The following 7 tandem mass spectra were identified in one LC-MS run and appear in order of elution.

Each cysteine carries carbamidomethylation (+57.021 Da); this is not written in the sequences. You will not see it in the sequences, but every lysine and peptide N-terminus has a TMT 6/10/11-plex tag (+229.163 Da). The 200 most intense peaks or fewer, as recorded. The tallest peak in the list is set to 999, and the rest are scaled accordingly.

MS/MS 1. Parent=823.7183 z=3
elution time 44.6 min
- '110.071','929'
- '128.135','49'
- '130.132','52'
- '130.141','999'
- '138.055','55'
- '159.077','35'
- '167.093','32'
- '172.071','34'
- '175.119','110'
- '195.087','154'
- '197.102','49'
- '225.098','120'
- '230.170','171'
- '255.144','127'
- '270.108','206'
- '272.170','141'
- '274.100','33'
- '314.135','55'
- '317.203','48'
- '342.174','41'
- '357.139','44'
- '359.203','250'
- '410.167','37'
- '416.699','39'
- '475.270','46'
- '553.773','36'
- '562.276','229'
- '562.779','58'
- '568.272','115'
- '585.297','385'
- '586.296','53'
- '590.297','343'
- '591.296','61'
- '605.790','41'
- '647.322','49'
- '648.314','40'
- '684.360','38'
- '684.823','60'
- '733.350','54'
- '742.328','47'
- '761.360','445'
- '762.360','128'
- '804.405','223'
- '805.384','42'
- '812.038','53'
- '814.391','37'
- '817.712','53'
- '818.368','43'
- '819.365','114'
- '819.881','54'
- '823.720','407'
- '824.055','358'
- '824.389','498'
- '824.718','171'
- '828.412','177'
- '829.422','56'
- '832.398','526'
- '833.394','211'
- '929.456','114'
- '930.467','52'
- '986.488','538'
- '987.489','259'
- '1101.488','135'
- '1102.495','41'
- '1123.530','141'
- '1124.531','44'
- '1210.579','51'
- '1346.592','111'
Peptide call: SGTDGNAPGDSASHGTGSVPESPR (very high)
PTMs: only the fixed ones
Theoretical neutral mass: 2468.1367 Da
Share of listed intensity explained: 96%
Backbone bonds with an ion: 18 of 23
Observed mass: 2468.133 Da
Marked peaks: 175.119 y1 +R; 272.170 y2 +P; 359.203 y3 +S; 585.297 y5 +PE; 684.360 y6 +V; 828.412 y8 +GS; 1123.530 y11 +HGT; 562.276 y11(2+); 1210.579 y12 +S; 605.790 y12(2+); 684.823 y14(2+) +SA; 819.365 y17(2+) +PGD; 317.203 b1 +S; 475.270 b3 +GT; 590.297 b4 +D; 647.322 b5 +G; 761.360 b6 +N; 832.398 b7 +A; 929.456 b8 +P; 986.488 b9 +G; 1101.488 b10 +D; 1346.592 b13 +SAS; 742.328 b14(2+) +H; 255.144 y2-17; 342.174 y3-17; 568.272 y5-17; 553.773 y11-17(2+); 733.350 y15-18(2+); 814.391 b7-18; 804.405 a7; 817.712 precursor-18(3+); 823.720 precursor(3+); 159.077 GT internal; 167.093 HG-28 internal; 172.071 GN internal; 195.087 HG internal; 197.102 SH-28 internal; 225.098 SH internal; 270.108 PGD internal; 314.135 PES internal; 357.139 PGDS internal; 110.071 imm H; 230.170 whole tag; 128.135 tag reporter; 130.132 tag reporter; 130.141 tag reporter; 562.779 y11(2+) 13C; 586.296 y5 13C; 591.296 b4 13C; 762.360 b6 13C; 824.055 precursor(3+) 13C; 824.389 precursor(3+) 13C2; 824.718 precursor(3+) 13C3; 829.422 y8 13C; 833.394 b7 13C; 930.467 b8 13C; 987.489 b9 13C; 1102.495 b10 13C; 1124.531 y11 13C

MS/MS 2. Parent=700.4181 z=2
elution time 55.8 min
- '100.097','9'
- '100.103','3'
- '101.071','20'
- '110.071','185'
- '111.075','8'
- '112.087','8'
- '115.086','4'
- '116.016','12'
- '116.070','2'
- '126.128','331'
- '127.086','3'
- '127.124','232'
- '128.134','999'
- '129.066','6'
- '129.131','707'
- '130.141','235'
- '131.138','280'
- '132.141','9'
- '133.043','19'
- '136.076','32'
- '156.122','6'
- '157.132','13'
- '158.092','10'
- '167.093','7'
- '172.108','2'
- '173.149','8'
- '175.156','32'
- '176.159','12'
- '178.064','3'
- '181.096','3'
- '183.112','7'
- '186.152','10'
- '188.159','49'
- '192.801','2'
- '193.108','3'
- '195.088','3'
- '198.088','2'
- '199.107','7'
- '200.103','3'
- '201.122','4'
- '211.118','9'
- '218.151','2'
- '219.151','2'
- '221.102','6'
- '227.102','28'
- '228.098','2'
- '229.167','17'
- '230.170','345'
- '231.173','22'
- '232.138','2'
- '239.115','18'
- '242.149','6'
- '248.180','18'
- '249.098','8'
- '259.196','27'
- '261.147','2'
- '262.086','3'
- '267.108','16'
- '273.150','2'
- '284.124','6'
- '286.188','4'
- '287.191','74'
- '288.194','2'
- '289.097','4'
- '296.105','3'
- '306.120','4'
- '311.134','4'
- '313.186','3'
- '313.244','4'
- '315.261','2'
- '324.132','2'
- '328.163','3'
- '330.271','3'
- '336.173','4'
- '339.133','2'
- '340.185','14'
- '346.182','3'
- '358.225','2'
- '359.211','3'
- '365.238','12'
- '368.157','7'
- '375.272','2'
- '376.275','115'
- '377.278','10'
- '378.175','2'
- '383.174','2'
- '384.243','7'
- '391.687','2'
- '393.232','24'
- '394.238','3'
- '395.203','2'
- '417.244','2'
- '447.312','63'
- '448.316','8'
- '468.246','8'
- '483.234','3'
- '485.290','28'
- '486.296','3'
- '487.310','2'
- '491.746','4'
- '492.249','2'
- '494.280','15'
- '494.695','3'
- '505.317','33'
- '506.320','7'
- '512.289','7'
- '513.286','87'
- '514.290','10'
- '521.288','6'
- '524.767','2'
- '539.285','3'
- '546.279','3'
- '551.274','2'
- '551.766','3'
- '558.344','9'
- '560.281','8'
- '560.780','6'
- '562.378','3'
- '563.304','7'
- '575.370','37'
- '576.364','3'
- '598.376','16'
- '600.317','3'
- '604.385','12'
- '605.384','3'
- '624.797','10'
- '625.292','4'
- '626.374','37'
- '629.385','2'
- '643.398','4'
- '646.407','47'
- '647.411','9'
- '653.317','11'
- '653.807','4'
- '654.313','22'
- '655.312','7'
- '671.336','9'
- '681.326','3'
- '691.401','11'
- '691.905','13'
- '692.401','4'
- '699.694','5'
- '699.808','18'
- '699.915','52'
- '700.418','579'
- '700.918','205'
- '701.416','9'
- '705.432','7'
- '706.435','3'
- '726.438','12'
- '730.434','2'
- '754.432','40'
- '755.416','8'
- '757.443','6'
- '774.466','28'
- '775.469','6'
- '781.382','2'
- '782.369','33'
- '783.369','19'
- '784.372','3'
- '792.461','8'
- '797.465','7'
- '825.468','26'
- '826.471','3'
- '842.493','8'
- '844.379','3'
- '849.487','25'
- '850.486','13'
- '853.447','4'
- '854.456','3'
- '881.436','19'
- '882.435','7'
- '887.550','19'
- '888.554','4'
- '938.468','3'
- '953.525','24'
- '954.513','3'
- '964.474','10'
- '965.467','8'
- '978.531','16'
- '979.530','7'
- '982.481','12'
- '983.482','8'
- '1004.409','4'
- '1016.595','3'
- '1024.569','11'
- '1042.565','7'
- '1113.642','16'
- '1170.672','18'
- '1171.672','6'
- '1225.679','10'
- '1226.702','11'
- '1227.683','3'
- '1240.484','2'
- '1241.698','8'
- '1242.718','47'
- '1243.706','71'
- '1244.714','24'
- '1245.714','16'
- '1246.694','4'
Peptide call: GPELQAQAK (very high)
PTMs: only the fixed ones
Theoretical neutral mass: 1398.8237 Da
Share of listed intensity explained: 76%
Backbone bonds with an ion: 8 of 8
Observed mass: 1398.822 Da
Marked peaks: 376.275 y1 +K; 447.312 y2 +A; 575.370 y3 +Q; 646.407 y4 +A; 774.466 y5 +Q; 887.550 y6 +L; 1016.595 y7 +E; 1113.642 y8 +P; 287.191 b1 +G; 384.243 b2 +P; 513.286 b3 +E; 626.374 b4 +L; 754.432 b5 +Q; 825.468 b6 +A; 953.525 b7 +Q; 1024.569 b8 +A; 558.344 y3-17; 629.385 y4-17; 757.443 y5-17; 259.196 a1; 485.290 a3; 598.376 a4; 726.438 a5; 797.465 a6; 691.905 precursor-17(2+); 700.418 precursor(2+); 313.186 LQA internal; 328.163 QAQ internal; 340.185 PEL internal; 468.246 PELQ internal; 539.285 PELQA internal; 101.071 imm Q; 230.170 whole tag; 126.128 tag reporter; 127.124 tag reporter; 128.134 tag reporter; 129.131 tag reporter; 130.141 tag reporter; 131.138 tag reporter; 132.141 tag reporter 13C; 231.173 whole tag 13C; 288.194 b1 13C; 377.278 y1 13C; 448.316 y2 13C; 486.296 a3 13C; 514.290 b3 13C; 647.411 y4 13C; 692.401 precursor-17(2+) 13C; 700.918 precursor(2+) 13C; 701.416 precursor(2+) 13C2; 775.469 y5 13C; 826.471 b6 13C; 888.554 y6 13C
Another precursor seems to contribute: YTCQVTHEGSTVEK, charge 3, m/z 699.69; its peaks: 494.280 b2; 505.317 y2; 604.385 y3; 654.313 b3; 705.432 y4; 782.369 b4; 792.461 y5; 849.487 y6; 881.436 b5; 978.531 y7; 982.481 b6

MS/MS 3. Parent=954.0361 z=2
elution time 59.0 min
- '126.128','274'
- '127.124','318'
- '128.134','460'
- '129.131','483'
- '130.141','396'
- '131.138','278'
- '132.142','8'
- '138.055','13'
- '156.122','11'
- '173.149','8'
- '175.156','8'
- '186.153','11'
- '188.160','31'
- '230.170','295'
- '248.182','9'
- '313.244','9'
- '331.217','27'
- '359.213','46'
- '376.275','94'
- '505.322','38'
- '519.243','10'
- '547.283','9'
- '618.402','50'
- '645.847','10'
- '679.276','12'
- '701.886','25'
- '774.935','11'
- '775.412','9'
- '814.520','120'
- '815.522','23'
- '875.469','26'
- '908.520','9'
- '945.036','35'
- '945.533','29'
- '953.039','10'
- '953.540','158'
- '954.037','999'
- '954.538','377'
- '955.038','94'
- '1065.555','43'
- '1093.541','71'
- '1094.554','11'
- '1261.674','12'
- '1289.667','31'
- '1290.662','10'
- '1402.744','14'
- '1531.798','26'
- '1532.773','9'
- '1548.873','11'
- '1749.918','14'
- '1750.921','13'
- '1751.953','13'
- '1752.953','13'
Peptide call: ECCGKPVLEK (very high)
PTMs: only the fixed ones
Theoretical neutral mass: 1906.0625 Da
Share of listed intensity explained: 92%
Backbone bonds with an ion: 7 of 9
Observed mass: 1906.058 Da
Marked peaks: 376.275 y1 +K; 505.322 y2 +E; 618.402 y3 +L; 814.520 y5 +PV; 1548.873 y9; 774.935 y9(2+); 359.213 b1 +E; 519.243 b2 +C; 679.276 b3 +C; 1093.541 b5 +GK; 547.283 b5(2+); 1289.667 b7 +PV; 1402.744 b8 +L; 701.886 b8(2+); 1531.798 b9 +E; 331.217 a1; 1065.555 a5; 1261.674 a7; 945.036 precursor-18(2+); 954.037 precursor(2+); 230.170 whole tag; 126.128 tag reporter; 127.124 tag reporter; 128.134 tag reporter; 129.131 tag reporter; 130.141 tag reporter; 131.138 tag reporter; 132.142 tag reporter 13C; 815.522 y5 13C; 945.533 precursor-18(2+) 13C; 954.538 precursor(2+) 13C; 955.038 precursor(2+) 13C2; 1290.662 b7 13C

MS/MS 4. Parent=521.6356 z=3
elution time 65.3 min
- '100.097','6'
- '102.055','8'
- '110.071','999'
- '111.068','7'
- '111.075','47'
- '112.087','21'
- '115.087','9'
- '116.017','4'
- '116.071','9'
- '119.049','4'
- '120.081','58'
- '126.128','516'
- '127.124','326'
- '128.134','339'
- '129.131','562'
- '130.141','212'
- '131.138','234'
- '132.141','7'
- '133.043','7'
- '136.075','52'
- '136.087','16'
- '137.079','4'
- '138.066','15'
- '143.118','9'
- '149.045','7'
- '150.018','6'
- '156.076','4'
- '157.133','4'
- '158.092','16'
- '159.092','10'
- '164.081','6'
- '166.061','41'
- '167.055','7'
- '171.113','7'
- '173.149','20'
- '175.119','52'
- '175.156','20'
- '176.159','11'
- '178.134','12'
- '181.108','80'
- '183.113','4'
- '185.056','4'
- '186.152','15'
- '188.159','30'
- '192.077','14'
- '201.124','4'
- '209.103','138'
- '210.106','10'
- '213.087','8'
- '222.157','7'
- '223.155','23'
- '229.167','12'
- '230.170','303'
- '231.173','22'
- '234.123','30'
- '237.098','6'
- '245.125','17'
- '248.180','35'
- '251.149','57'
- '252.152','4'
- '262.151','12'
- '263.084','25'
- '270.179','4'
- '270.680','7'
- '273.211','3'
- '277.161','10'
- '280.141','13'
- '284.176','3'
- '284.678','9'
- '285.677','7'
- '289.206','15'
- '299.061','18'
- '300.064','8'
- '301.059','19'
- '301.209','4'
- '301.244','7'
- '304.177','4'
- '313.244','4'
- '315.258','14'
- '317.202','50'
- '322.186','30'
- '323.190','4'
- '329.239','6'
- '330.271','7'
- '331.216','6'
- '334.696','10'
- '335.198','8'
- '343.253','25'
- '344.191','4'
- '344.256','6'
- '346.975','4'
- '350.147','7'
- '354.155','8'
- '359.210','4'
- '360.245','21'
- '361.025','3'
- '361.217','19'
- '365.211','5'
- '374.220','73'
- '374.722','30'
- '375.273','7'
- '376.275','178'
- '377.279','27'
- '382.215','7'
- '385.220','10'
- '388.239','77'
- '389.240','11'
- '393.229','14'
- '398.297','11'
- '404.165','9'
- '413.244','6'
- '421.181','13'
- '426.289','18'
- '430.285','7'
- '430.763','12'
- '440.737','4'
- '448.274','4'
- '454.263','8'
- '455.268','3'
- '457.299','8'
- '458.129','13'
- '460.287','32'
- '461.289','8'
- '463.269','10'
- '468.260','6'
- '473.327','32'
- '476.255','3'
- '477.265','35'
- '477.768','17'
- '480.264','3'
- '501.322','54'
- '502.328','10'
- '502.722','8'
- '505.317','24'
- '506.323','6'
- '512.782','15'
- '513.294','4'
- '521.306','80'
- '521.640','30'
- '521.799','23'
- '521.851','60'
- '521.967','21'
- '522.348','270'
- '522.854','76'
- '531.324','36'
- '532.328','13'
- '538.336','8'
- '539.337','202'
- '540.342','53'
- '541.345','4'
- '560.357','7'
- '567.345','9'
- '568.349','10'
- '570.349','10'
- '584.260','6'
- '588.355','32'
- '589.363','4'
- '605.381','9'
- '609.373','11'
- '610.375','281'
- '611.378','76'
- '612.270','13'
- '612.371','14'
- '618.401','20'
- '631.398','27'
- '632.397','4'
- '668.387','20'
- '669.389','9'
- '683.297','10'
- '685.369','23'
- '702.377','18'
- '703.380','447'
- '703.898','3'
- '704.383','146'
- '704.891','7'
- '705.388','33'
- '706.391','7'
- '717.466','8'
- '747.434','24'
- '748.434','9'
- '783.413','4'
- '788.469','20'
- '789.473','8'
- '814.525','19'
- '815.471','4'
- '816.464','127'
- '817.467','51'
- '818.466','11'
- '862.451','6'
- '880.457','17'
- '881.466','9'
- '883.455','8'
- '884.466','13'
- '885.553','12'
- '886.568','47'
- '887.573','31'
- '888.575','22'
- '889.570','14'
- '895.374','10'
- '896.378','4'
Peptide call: MAVERELEK (high)
PTMs: only the fixed ones
Theoretical neutral mass: 1561.8904 Da
Share of listed intensity explained: 39%
Backbone bonds with an ion: 6 of 8
Observed mass: 1561.885 Da
Marked peaks: 376.275 y1 +K; 505.317 y2 +E; 618.401 y3 +L; 747.434 y4 +E; 374.220 y4(2+); 361.217 b1 +M; 531.324 b3 +AV; 816.464 b5 +ER; 513.294 b3-18; 521.640 precursor(3+); 102.055 imm E; 112.087 imm R-17; 230.170 whole tag; 126.128 tag reporter; 127.124 tag reporter; 128.134 tag reporter; 129.131 tag reporter; 130.141 tag reporter; 131.138 tag reporter; 132.141 tag reporter 13C; 231.173 whole tag 13C; 374.722 y4(2+) 13C; 377.279 y1 13C; 506.323 y2 13C; 532.328 b3 13C; 748.434 y4 13C; 817.467 b5 13C; 818.466 b5 13C2

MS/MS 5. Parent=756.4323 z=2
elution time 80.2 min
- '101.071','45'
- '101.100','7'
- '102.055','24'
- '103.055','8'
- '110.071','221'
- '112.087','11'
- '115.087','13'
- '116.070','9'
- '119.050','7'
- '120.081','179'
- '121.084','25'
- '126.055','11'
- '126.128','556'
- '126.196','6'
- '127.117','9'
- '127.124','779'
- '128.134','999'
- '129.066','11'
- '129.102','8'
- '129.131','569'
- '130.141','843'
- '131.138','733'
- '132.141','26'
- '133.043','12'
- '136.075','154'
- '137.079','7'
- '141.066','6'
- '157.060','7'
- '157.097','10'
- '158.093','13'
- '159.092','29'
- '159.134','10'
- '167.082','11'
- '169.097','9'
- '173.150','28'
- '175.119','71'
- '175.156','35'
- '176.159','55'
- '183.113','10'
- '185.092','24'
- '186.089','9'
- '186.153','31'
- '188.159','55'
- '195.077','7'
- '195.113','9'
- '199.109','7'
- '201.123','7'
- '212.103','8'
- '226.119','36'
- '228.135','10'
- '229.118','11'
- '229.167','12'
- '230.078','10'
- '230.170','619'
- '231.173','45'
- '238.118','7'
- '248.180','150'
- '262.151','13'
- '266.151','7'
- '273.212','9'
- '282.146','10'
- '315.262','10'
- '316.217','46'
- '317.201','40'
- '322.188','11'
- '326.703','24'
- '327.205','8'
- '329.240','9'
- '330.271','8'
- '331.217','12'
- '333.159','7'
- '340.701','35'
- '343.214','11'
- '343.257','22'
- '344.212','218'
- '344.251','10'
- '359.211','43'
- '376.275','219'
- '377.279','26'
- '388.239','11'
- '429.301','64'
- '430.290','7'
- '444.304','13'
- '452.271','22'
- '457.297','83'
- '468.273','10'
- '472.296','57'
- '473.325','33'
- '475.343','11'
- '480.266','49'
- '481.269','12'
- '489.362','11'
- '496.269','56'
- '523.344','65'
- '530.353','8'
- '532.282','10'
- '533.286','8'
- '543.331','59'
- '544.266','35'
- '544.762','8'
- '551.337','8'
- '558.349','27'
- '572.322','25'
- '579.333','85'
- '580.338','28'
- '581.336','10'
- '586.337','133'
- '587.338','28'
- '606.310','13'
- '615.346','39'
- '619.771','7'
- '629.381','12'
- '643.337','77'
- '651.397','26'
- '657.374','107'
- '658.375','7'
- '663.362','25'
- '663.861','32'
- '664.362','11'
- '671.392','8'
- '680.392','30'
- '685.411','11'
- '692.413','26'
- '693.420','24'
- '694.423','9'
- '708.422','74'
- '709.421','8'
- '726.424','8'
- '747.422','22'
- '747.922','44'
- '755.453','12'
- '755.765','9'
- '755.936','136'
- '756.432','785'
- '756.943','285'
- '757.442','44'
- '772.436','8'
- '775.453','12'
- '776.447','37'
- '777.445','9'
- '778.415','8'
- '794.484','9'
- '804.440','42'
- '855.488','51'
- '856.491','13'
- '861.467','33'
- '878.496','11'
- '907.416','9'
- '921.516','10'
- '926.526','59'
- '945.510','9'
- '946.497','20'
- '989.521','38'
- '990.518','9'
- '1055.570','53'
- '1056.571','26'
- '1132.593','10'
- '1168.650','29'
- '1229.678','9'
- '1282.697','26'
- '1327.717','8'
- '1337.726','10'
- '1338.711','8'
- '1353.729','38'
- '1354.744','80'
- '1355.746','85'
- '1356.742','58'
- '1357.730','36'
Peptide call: NIEAFGQFK (very high)
PTMs: only the fixed ones
Theoretical neutral mass: 1510.8550 Da
Share of listed intensity explained: 70%
Backbone bonds with an ion: 8 of 8
Observed mass: 1510.850 Da
Marked peaks: 376.275 y1 +K; 523.344 y2 +F; 651.397 y3 +Q; 708.422 y4 +G; 855.488 y5 +F; 926.526 y6 +A; 1055.570 y7 +E; 1168.650 y8 +I; 344.212 b1 +N; 457.297 b2 +I; 586.337 b3 +E; 657.374 b4 +A; 804.440 b5 +F; 861.467 b6 +G; 989.521 b7 +Q; 316.217 a1; 429.301 a2; 629.381 a4; 776.447 a5; 747.422 precursor-18(2+); 747.922 precursor-17(2+); 756.432 precursor(2+); 101.071 imm Q; 102.055 imm E; 120.081 imm F; 230.170 whole tag; 126.128 tag reporter; 127.124 tag reporter; 128.134 tag reporter; 129.131 tag reporter; 130.141 tag reporter; 131.138 tag reporter; 121.084 imm F 13C; 132.141 tag reporter 13C; 231.173 whole tag 13C; 377.279 y1 13C; 587.338 b3 13C; 658.375 b4 13C; 709.421 y4 13C; 777.445 a5 13C; 856.491 y5 13C; 990.518 b7 13C; 1056.571 y7 13C

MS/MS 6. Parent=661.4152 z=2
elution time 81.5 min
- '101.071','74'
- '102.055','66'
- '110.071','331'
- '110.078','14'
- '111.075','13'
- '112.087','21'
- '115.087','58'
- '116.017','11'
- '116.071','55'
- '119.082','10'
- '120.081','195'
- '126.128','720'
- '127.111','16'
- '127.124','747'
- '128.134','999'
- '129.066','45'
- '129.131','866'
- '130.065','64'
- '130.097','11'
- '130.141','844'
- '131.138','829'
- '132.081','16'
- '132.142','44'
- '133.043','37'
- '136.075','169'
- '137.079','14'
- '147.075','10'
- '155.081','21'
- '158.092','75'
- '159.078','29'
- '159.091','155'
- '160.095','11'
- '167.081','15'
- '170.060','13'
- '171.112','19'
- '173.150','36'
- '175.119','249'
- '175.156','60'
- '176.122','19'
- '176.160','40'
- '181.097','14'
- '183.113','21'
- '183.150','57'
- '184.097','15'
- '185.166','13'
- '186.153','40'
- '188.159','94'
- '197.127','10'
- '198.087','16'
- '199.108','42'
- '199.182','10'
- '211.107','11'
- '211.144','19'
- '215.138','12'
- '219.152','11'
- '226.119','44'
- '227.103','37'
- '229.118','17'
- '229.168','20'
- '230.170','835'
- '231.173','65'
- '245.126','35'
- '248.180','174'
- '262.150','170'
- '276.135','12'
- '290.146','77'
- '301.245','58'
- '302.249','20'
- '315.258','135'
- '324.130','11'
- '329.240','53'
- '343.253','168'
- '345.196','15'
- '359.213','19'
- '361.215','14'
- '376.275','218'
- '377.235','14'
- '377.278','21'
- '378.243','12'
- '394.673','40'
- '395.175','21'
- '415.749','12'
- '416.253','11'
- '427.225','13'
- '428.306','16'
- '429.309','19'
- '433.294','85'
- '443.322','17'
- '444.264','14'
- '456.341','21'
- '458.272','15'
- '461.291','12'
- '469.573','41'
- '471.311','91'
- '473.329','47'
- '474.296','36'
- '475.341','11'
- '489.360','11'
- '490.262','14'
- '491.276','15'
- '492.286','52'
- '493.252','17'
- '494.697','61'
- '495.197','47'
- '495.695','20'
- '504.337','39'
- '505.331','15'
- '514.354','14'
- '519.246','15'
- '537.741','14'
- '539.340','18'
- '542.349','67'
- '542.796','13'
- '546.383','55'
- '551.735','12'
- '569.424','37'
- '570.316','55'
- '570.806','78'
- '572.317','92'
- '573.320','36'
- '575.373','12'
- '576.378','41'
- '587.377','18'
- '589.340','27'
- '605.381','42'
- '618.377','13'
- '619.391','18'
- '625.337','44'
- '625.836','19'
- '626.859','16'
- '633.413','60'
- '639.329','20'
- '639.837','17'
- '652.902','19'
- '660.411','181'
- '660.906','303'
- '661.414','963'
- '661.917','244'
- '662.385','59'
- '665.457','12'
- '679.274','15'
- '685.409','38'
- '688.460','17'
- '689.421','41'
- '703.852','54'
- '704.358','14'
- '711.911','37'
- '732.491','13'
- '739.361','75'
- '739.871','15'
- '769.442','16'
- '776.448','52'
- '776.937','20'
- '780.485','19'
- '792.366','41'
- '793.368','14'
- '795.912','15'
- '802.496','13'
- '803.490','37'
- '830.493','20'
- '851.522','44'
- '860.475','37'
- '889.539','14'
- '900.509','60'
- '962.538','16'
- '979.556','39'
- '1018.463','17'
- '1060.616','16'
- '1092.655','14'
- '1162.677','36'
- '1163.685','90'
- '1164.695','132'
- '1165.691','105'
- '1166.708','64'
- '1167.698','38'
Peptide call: LQAFSLGK (very high)
PTMs: only the fixed ones
Theoretical neutral mass: 1320.8171 Da
Share of listed intensity explained: 60%
Backbone bonds with an ion: 7 of 7
Observed mass: 1320.816 Da
Marked peaks: 376.275 y1 +K; 433.294 y2 +G; 546.383 y3 +L; 633.413 y4 +S; 780.485 y5 +F; 851.522 y6 +A; 343.253 b1 +L; 471.311 b2 +Q; 542.349 b3 +A; 689.421 b4 +F; 776.448 b5 +S; 889.539 b6 +L; 962.538 y7-17; 315.258 a1; 443.322 a2; 514.354 a3; 652.902 precursor-17(2+); 661.414 precursor(2+); 101.071 imm Q; 120.081 imm F; 230.170 whole tag; 126.128 tag reporter; 127.124 tag reporter; 128.134 tag reporter; 129.131 tag reporter; 130.141 tag reporter; 131.138 tag reporter; 132.142 tag reporter 13C; 231.173 whole tag 13C; 377.278 y1 13C; 661.917 precursor(2+) 13C

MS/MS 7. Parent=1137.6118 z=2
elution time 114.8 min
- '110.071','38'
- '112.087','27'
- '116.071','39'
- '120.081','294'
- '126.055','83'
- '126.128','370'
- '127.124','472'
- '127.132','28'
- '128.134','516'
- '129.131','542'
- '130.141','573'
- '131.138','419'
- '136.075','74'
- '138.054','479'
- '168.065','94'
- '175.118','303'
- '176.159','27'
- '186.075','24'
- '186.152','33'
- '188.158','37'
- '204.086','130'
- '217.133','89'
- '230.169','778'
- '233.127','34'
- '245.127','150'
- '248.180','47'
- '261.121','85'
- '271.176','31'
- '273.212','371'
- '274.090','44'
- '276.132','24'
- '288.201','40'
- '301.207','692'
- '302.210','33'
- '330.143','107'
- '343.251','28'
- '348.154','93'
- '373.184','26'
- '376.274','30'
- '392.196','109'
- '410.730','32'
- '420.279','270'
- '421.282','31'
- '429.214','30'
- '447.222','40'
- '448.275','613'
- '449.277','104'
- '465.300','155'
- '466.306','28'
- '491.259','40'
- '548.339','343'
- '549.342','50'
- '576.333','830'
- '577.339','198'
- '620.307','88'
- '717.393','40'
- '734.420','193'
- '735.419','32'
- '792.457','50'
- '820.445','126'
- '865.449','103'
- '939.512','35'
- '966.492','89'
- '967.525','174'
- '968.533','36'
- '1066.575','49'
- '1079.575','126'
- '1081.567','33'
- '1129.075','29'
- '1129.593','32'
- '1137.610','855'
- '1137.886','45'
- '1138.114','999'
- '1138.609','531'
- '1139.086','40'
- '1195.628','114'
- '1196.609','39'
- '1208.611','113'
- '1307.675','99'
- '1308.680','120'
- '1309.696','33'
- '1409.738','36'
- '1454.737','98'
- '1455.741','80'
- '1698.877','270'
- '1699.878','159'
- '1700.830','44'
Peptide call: AFQPFFVELTMPYSVIR (very high)
PTMs: only the fixed ones
Theoretical neutral mass: 2273.2121 Da
Share of listed intensity explained: 89%
Backbone bonds with an ion: 12 of 16
Observed mass: 2273.209 Da
Marked peaks: 175.118 y1 +R; 288.201 y2 +I; 734.420 y6; 865.449 y7 +M; 966.492 y8 +T; 1079.575 y9 +L; 1208.611 y10 +E; 1307.675 y11 +V; 1454.737 y12 +F; 1698.877 y14 +PF; 301.207 b1 +A; 448.275 b2 +F; 576.333 b3 +Q; 820.445 b5 +PF; 967.525 b6 +F; 1066.575 b7 +V; 1195.628 b8 +E; 1409.738 b10 +LT; 271.176 y2-17; 717.393 y6-17; 273.212 a1; 420.279 a2; 548.339 a3; 792.457 a5; 1129.075 precursor-17(2+); 1137.610 precursor(2+); 217.133 PF-28 internal; 233.127 PY-28 internal; 245.127 PF internal; 261.121 PY internal; 276.132 FQ internal; 330.143 TMP internal; 348.154 PYS internal; 373.184 FQP internal; 392.196 PFF internal; 447.222 PYSV internal; 491.259 PFFV internal; 620.307 PFFVE internal; 112.087 imm R-17; 120.081 imm F; 136.075 imm Y; 230.169 whole tag; 126.128 tag reporter; 127.124 tag reporter; 127.132 tag reporter; 128.134 tag reporter; 129.131 tag reporter; 130.141 tag reporter; 131.138 tag reporter; 302.210 b1 13C; 421.282 a2 13C; 449.277 b2 13C; 549.342 a3 13C; 577.339 b3 13C; 735.419 y6 13C; 968.533 b6 13C; 1138.114 precursor(2+) 13C; 1138.609 precursor(2+) 13C2; 1308.680 y11 13C; 1455.741 y12 13C; 1699.878 y14 13C

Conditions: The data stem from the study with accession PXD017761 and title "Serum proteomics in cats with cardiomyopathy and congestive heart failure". The sample was sourced from Felis catus. Sample conditions: material: serum. Digest: trypsin. Which instrument? Q Exactive.